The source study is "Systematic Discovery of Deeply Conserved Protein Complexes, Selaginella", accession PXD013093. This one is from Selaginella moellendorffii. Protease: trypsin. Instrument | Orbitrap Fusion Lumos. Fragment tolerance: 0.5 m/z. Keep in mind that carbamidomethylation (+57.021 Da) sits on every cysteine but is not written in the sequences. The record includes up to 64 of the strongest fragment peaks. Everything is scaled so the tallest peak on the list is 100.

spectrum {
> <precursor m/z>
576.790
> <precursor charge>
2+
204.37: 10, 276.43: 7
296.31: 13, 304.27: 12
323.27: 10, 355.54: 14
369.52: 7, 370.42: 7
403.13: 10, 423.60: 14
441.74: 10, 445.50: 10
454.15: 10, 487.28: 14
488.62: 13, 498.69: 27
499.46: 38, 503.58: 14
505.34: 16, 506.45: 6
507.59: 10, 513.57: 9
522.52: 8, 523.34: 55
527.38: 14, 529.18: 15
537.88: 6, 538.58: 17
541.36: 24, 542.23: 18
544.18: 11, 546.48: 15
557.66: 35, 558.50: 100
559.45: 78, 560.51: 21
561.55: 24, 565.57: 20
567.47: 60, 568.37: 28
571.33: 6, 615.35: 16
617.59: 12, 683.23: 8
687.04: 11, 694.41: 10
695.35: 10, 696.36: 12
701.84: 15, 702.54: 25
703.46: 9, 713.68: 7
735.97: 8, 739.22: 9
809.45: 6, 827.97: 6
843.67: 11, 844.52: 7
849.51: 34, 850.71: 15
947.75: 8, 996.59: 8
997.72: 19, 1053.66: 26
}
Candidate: VGFFSYFTGK
Assignment confidence: 98%
Explained peaks:
ion	m/z
y(2)	204.37
a(3)	276.43
b(3)	304.27
y(9)(2+)	527.38
b(5)	538.58
parent-H2O(2+)	567.47
y(5)	615.35
y(6)	702.54
y(6) isotope	703.46
y(7)	849.51
y(7) isotope	850.71
y(8)	996.59
y(9)	1053.66